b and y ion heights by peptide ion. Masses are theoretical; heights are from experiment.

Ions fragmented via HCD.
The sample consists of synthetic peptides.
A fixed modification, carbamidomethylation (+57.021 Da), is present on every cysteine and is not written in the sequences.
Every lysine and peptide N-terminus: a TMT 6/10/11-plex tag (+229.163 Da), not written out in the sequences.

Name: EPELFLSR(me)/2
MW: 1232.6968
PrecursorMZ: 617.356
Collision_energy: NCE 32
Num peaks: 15
189.135 34 y1
276.167 3 y2
359.213 100 b1
389.251 3 y3
438.253 4 y7(2+)
456.266 2 b2
536.319 4 y4
585.308 18 b3
649.403 17 y5
698.392 23 b4
778.446 2 y6
845.461 28 b5
875.499 80 y7
958.545 13 b6
1045.577 11 b7

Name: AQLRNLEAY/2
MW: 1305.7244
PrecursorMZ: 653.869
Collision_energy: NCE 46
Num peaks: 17
182.081 29 y1
253.118 7 y2
301.207 36 b1
349.729 20 b4(2+)
406.751 11 b5(2+)
429.266 100 b2
463.293 2 b6(2+)
527.814 5 b7(2+)
542.350 40 b3
563.333 2 b8(2+)
698.451 4 b4
765.389 4 y6
812.494 2 b5
878.473 4 y7
925.578 3 b6
1006.532 2 y8
1054.621 2 b7

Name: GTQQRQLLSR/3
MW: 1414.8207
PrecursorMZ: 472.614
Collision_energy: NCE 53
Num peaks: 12
175.119 100 y1
262.151 25 y2
287.192 29 b1
375.235 19 y3
388.239 38 b2
400.732 25 b5(2+)
450.772 11 y7(2+)
464.762 7 b6(2+)
488.319 24 y4
516.298 27 b3
616.378 12 y5
644.357 11 b4

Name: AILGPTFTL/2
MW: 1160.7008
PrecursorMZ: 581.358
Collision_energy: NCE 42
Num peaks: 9
132.102 9 y1
233.150 23 y2
301.207 38 b1
414.291 74 b2
527.375 65 b3
584.397 100 b4
681.450 3 b5
782.497 27 b6
929.566 3 b7

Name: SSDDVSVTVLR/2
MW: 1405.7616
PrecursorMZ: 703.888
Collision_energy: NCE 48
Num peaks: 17
175.119 76 y1
288.203 12 y2
317.202 14 b1
387.271 5 y3
404.234 5 b2
488.319 7 y4
519.261 27 b3
587.388 3 y5
634.288 100 b4
674.420 5 y6
733.357 24 b5
773.488 18 y7
820.389 29 b6
888.515 6 y8
919.457 4 b7
1020.505 2 b8
1090.574 1 y10

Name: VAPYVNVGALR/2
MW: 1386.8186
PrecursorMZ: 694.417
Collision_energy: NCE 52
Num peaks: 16
175.119 79 y1
288.203 6 y2
329.239 100 b1
359.240 4 y3
400.276 86 b2
416.262 11 y4
497.328 10 b3
515.330 7 y5
629.373 4 y6
660.392 37 b4
728.441 3 y7
759.460 8 b5
873.503 6 b6
891.505 2 y8
988.557 2 y9
1059.595 2 y10

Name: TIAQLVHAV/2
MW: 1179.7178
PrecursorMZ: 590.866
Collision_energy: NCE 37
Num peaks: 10
326.182 42 y3
331.218 7 b1
425.251 3 y4
444.302 12 b2
496.808 29 b7(2+)
515.339 23 b3
532.327 6 b8(2+)
643.398 87 b4
756.482 100 b5
855.550 80 b6

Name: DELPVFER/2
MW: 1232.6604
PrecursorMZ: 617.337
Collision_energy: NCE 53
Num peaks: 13
175.119 59 y1
304.162 6 y2
345.197 57 b1
445.243 3 y7(2+)
451.230 4 y3
474.240 100 b2
550.298 2 y4
587.324 50 b3
647.351 6 y5
684.377 8 b4
760.435 3 y6
783.445 2 b5
889.478 2 y7

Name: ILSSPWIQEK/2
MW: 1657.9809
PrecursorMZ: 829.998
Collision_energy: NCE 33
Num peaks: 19
343.254 100 b1
376.276 54 y1
456.338 61 b2
505.318 28 y2
515.300 6 y6(2+)
543.370 47 b3
558.816 1 y7(2+)
630.402 54 b4
633.377 42 y3
746.461 18 y4
913.534 12 b6
932.540 4 y5
1026.619 10 b7
1029.593 39 y6
1116.625 11 y7
1154.677 5 b8
1203.657 17 y8
1283.720 5 b9
1316.741 17 y9

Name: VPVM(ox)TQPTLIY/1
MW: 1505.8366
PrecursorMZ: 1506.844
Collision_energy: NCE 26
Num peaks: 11
329.239 24 b1
525.360 12 b3
606.350 12 y5
672.395 13 b4
773.443 14 b5
901.501 100 b6
998.554 4 b7
1099.602 21 b8
1178.613 55 y10
1212.686 53 b9
1325.770 94 b10

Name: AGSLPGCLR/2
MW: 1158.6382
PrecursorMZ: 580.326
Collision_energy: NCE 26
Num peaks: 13
175.119 51 y1
288.203 7 y2
301.207 32 b1
358.229 10 b2
445.261 20 b3
558.345 100 b4
602.308 43 y5
712.419 14 b6
715.392 12 y6
802.424 10 y7
859.445 45 y8
872.450 37 b7
985.534 28 b8

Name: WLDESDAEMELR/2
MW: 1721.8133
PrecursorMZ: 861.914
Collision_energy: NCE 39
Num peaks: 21
175.119 77 y1
288.203 99 y2
416.250 68 b1
417.246 14 y3
529.334 26 b2
548.286 41 y4
644.361 71 b3
677.329 5 y5
748.366 100 y6
773.403 21 b4
860.435 9 b5
863.393 5 y7
950.425 21 y8
975.462 59 b6
1046.499 22 b7
1079.467 43 y9
1175.542 37 b8
1194.494 21 y10
1306.582 10 b9
1307.578 34 y11
1435.625 9 b10

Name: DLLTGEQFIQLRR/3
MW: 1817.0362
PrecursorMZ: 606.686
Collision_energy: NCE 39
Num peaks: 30
166.114 2 y2(2+)
175.119 100 y1
222.656 4 y3(2+)
286.685 6 y4(2+)
331.220 6 y2
343.227 11 y5(2+)
345.197 51 b1
416.761 14 y6(2+)
444.304 7 y3
458.281 77 b2
480.791 49 y7(2+)
545.312 6 y8(2+)
571.365 81 b3
572.363 34 y4
573.823 9 y9(2+)
624.346 19 y10(2+)
672.413 45 b4
680.888 17 y11(2+)
685.447 13 y5
729.434 53 b5
737.430 57 y12(2+)
822.470 24 b12(2+)
858.477 53 b6
960.574 3 y7
986.536 27 b7
1089.616 2 y8
1133.604 9 b8
1146.638 2 y9
1246.688 2 b9
1247.686 3 y10